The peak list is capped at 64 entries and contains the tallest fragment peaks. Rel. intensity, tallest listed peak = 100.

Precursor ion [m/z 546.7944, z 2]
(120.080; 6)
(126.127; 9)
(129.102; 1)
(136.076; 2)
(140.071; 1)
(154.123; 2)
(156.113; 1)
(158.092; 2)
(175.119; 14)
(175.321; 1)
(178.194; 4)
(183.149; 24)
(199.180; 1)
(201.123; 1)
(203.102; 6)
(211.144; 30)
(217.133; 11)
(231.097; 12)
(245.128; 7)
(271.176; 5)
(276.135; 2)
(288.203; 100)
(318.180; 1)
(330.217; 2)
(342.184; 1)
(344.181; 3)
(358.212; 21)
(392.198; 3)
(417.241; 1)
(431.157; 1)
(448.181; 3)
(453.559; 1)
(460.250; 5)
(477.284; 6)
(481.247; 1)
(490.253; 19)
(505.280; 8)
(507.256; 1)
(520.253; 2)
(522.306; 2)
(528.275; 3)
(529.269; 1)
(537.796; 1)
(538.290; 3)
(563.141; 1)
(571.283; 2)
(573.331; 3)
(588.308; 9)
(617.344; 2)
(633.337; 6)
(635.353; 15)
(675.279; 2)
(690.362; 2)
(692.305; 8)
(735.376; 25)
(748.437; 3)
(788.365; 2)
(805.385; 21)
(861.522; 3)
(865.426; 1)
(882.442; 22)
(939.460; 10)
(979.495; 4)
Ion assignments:
ion	m/z
b(2)	211.144
y(6)	735.376
a(2)	183.149
y(7)	882.442
b(3)	358.212
y(8)^2	490.253
y(1)	175.119
immonium F	120.080
y(8)	979.495
y(1)-NH3	158.092
a(3)	330.217
b(6)	690.362
y(7)-NH3	865.426
int GFI	318.180
y(8)-H2O^2	481.247
Matches:
1) LPFQGFIDR [75%]
2) LPFQGFDIR [20%]
The order of two neighbouring residues is in doubt.
Observed mass: 1091.574 Da

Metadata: Sample from Homo sapiens. Sample conditions: material: retinal pigment epithelium, organelle-enriched fraction; clinical group: early AMD (Minnesota Grading System stage 2). Proteolysis was carried out with trypsin. Note that the instrument was Orbitrap Fusion Lumos.